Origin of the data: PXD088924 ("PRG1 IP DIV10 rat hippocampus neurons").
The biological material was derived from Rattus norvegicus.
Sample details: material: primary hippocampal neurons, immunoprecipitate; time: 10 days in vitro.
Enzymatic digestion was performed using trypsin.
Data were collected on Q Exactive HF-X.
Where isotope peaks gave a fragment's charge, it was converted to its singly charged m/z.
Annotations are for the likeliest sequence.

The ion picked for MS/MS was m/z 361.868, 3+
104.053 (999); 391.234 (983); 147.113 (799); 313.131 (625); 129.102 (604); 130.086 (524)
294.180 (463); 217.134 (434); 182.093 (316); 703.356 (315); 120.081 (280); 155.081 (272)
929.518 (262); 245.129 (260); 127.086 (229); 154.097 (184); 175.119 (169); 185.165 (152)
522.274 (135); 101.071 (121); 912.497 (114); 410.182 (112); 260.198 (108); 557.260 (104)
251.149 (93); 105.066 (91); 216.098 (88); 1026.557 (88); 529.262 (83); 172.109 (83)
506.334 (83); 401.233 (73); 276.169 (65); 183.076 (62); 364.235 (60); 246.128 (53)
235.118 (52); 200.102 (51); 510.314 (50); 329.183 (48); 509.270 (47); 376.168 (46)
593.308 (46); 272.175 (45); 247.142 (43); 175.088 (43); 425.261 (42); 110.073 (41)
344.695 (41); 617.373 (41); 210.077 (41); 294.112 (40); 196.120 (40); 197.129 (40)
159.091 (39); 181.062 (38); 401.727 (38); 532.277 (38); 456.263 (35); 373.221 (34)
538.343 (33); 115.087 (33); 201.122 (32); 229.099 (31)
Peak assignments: 175.119 = y1, 532.277 = y4, 344.695 = y5++, 401.233 = y6++, 929.518 = y7, 1026.557 = y8, 155.081 = b2, 912.497 = y7-NH3, 456.263 = y7-H2O++, 127.086 = a2, 101.071 = immonium Q
Peptide matches:
1. GPQIRDLER (prob. 0.90)
Modified residues: none
Molecular formula: C45H78N16O15
Monoisotopic mass: 1082.5833 Da
Intensity explained: 14%
Cleavages seen: 6 of 8
Residues the ladder does not order: D6-E8